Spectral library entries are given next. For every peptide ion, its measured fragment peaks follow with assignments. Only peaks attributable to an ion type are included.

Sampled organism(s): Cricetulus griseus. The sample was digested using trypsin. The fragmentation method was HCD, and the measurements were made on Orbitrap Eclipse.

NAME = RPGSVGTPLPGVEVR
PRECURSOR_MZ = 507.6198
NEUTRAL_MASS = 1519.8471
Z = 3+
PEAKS
175.118(221)[y(1)]  274.187(107)[y(2)]  319.169(98)[b(7)-H2O 2+]  328.181(59)[b(7) 2+]  328.689(412)[y(6) 2+]  367.700(121)[b(8)-H2O 2+]  376.705(129)[b(8) 2+]  554.308(62)[b(6)]
559.324(158)[y(5)]  637.338(193)[b(7)-H2O]  655.350(362)[b(7)]  656.369(999)[y(6)]  865.487(137)[b(9)]  866.497(149)[y(8)]
//
Estimated probability: 99%

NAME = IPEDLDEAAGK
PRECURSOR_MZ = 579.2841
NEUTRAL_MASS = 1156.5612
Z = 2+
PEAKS
129.102(858)[y(1)-H2O]  130.086(153)[y(1)-NH3]  147.112(360)[y(1)]  187.108(74)[y(2)-NH3]  204.134(367)[y(2)]  522.744(999)[y(10) 2+]  818.388(135)[y(8)]  947.426(225)[y(9)]
1044.490(129)[y(10)]
//
Estimated probability: 99%

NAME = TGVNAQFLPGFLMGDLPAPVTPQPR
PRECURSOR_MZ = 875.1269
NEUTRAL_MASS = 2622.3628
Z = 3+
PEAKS
183.148(80)[int(LP-CO)]  197.128(54)[int(PV)]  201.123(49)[int(VT)]  211.143(46)[int(LP)]  233.164(110)[int(FL-CO)]  261.159(129)[int(FL)]  304.094(63)[int(MGD)]  397.728(274)[y(7) 2+]
481.773(84)[y(9) 2+]  497.284(56)[y(4)]  571.284(53)[b(6)]  598.326(136)[y(5)]  701.320(42)[b(7)-NH3]  794.449(317)[y(7)]  814.409(130)[b(8)-NH3]  831.423(260)[b(8)]
865.498(65)[y(8)]  962.539(999)[y(9)]  985.516(52)[b(10)]  1075.611(48)[y(10)]  1132.578(54)[b(11)]  1245.655(74)[b(12)]  1247.668(71)[y(12)]  1548.759(48)[b(15)]
//
Estimated probability: 99%